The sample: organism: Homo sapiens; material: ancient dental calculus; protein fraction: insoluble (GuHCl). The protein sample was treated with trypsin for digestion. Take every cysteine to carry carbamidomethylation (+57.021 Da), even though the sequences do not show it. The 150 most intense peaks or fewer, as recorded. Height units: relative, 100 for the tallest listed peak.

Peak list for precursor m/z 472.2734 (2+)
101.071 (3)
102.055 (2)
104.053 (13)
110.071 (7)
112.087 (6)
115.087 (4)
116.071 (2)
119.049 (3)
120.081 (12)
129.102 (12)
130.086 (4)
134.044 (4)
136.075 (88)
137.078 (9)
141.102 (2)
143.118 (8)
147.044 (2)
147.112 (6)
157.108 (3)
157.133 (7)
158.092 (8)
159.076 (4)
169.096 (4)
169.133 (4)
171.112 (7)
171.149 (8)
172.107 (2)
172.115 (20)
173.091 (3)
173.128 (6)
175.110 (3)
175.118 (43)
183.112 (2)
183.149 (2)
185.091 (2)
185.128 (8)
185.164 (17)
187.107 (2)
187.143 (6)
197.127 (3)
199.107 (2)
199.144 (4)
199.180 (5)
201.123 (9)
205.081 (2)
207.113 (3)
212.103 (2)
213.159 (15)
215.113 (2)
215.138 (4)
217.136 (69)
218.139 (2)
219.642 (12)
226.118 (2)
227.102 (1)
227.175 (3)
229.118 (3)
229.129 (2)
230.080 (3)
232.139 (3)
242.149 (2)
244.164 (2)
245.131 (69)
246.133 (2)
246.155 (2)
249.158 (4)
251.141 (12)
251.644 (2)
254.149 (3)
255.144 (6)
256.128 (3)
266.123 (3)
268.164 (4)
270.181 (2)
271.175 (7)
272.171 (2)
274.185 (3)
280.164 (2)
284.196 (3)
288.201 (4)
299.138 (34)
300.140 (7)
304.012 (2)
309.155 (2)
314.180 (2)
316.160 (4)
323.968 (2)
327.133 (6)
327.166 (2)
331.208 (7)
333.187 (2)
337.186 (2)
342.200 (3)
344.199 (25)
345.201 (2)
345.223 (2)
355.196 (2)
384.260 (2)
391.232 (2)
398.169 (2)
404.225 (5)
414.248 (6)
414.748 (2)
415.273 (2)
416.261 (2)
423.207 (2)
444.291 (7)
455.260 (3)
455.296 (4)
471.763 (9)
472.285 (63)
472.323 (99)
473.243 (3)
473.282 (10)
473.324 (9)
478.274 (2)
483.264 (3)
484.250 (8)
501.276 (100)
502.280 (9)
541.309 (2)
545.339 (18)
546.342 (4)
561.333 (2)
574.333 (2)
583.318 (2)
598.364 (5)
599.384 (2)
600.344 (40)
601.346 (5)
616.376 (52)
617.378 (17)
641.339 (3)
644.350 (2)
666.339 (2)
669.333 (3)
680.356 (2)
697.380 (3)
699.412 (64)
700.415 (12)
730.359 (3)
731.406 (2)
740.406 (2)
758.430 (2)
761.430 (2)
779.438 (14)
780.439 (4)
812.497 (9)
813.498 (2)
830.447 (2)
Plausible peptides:
1) MLVVPASAR (confidence 0.99)
Elemental formula: C41H74N12O11S | Calculated mass: 942.5321 Da | Precursor mass error: +0.2 ppm | Cleavages seen: 8 of 8 | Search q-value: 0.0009 | Neutral mass: 942.532 Da | Order not shown by the fragments: none
Annotation: 104.053 immonium M, 112.087 immonium R-NH3, 141.102 PA-CO internal, 157.108 y1-H2O, 158.092 y1-NH3, 159.076 AS internal, 169.096 PA internal, 169.133 VP-CO internal, 171.149 VV-CO internal, 175.118 y1, 185.164 LV-CO internal, 197.127 VP internal, 199.144 VV internal, 213.159 LV internal, 217.136 a2, 218.139 a2+i, 229.129 y2-NH3, 245.131 b2, 246.133 b2+i, 246.155 y2, 251.141 y5²⁺, 251.644 y5²⁺+i, 256.128 PAS internal, 268.164 VPA internal, 316.160 y3-NH3, 327.166 PASA internal, 333.187 y3, 344.199 b3, 345.201 b3+i, 355.196 VPAS internal, 404.225 y4, 483.264 y5-H2O, 484.250 y5-NH3, 501.276 y5, 502.280 y5+i, 583.318 y6-NH3, 600.344 y6, 601.346 y6+i, 699.412 y7, 700.415 y7+i, 812.497 y8, 813.498 y8+i